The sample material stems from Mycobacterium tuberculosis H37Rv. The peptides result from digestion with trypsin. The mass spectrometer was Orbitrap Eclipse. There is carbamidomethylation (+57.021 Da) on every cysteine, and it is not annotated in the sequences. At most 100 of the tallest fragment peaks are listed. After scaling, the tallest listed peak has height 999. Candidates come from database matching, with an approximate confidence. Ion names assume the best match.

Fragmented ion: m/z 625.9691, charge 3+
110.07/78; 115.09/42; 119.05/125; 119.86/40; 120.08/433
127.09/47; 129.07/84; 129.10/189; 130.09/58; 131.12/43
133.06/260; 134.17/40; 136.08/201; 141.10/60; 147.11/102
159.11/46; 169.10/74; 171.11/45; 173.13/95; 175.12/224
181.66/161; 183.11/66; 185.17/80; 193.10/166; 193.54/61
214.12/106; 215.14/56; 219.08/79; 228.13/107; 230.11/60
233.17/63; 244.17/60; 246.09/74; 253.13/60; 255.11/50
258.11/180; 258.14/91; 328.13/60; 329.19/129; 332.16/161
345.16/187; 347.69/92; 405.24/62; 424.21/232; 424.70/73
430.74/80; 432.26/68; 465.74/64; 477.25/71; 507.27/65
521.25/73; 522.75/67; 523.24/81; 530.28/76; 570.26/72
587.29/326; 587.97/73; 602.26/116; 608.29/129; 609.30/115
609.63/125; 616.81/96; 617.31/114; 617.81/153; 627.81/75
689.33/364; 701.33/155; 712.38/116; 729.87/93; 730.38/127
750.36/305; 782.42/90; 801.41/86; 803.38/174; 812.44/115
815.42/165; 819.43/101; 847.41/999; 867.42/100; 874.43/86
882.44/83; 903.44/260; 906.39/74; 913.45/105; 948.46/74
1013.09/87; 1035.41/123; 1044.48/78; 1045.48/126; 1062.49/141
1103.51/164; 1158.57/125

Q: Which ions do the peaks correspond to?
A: 175.12 is y_1 +R | 587.29 is y_6 | 750.36 is y_7 +Y | 847.41 is y_8 +P | 424.21 is y_8^2 | 948.46 is y_9 +T | 1062.49 is y_10 +N | 874.43 is y_16^2 | 129.07 is b_2 +AG | 258.11 is b_3 +E | 602.26 is b_6 +VNM | 701.33 is b_7 +V | 570.26 is y_6-17 | 1044.48 is y_10-18 | 1045.48 is y_10-17 | 522.75 is y_10-18^2 | 523.24 is y_10-17^2 | 1158.57 is y_11-17 | 230.11 is a_3 | 329.19 is int(INT) | 345.16 is int(VNM) | 136.08 is immonium Y

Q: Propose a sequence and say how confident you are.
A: AGEVNMVINTPYGNSGPR
ID confidence: 90%

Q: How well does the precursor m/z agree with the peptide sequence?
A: We calculate m/z 625.9721, so the error is -4.8 ppm.

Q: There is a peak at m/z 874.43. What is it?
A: The ion observed at m/z 874.43 is y_16^2. It represents the last 16 residues (EVNMVINTPYGNSGPR), charge 2+.

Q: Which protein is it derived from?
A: Carbamoyl phosphate synthase large chain (carB, P9WPK3), residues 1042 to 1059.

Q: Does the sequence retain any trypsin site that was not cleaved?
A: No site was missed.